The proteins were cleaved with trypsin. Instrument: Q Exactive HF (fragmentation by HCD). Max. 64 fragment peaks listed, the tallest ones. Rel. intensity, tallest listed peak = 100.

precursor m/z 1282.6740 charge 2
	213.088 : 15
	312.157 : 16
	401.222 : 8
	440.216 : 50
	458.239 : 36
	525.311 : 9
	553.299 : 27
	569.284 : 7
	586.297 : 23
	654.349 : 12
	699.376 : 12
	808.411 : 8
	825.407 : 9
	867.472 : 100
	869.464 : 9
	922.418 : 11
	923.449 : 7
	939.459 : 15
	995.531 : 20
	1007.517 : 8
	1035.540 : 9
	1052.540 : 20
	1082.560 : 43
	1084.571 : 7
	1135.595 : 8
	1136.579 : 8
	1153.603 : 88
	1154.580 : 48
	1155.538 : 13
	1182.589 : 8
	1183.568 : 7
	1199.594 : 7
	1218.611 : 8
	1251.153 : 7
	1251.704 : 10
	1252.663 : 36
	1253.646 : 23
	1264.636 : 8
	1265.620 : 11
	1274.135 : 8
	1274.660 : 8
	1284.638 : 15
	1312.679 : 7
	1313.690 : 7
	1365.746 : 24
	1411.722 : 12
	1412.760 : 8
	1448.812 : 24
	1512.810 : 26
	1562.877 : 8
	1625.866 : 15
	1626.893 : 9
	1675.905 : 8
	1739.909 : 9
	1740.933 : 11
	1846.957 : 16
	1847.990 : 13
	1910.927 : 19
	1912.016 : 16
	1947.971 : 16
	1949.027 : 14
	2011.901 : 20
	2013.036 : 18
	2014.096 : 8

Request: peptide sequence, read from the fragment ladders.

The uncharged mass of the precursor at m/z 1282.6740 (2+) is 2563.333 Da.

Beginning at water plus a proton (19.018), read the y ions from the C-terminus:
y? 401.222: +382.204 = residues not identified by this step
y? 458.239: +57.017 = G
y? 586.297: +128.058 = Q
y? 699.376: +113.079 = L/I
y? 867.472: +168.096 = a gap that may be A + P (this step gives no order)
y? 995.531: +128.059 = Q
y? 1082.560: +87.029 = S
y? 1153.603: +71.043 = A
y? 1252.663: +99.060 = V
y? 1365.746: +113.083 = L/I
y? 1625.866: +260.120 = a gap that may be L/I + M(+15.99), or P + Y (this step gives no order)
y? 1739.909: +114.043 = N
Intact peptide (MH+) less the final y ion: 824.43 = residues not identified by this step

From the N-terminus, the b series, with one proton (1.007) as its origin:
b2 213.088: +212.081 = a gap that may be D + P (this step gives no order)
b3 312.157: +99.069 = V
b4 440.216: +128.059 = Q
b5 553.299: +113.083 = L/I
b6 654.349: +101.050 = T
b8 825.407: +171.058 = a gap that may be G + N (this step gives no order)
b9 939.459: +114.052 = N
b10 1052.540: +113.081 = L/I
b11 1199.594: +147.054 = M(+15.99)
b12 1312.679: +113.085 = L/I

Sequence with mass gaps: (212.081 Da)VQLT(171.058 Da)NLM[+15.9949]LVASQ(168.096 Da)LQG(382.204 Da). L is written for L/I.

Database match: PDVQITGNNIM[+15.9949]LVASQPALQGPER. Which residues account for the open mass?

212.081 = PD (calculated 212.080)
171.058 = GN (calculated 171.064)
168.096 = PA (calculated 168.090)
382.204 = PER (calculated 382.196)
Whole peptide: calculated 2563.306 Da, measured 2563.333.

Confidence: 99%
Marked peaks:
213.088: b2
312.157: b3
401.222: y3
440.216: b4
458.239: y4
553.299: b5
586.297: y5
654.349: b6
699.376: y6
825.407: b8
867.472: y8
922.418: b9-NH3
939.459: b9
995.531: y9
1052.540: b10
1082.560: y10
1135.595: y11-H2O
1136.579: y11-NH3
1153.603: y11
1199.594: b11
1252.663: y12
1274.135: p-NH3++
1312.679: b12
1313.690: b12 iso1
1365.746: y13
1411.722: b13
1512.810: y14
1625.866: y15
1739.909: y16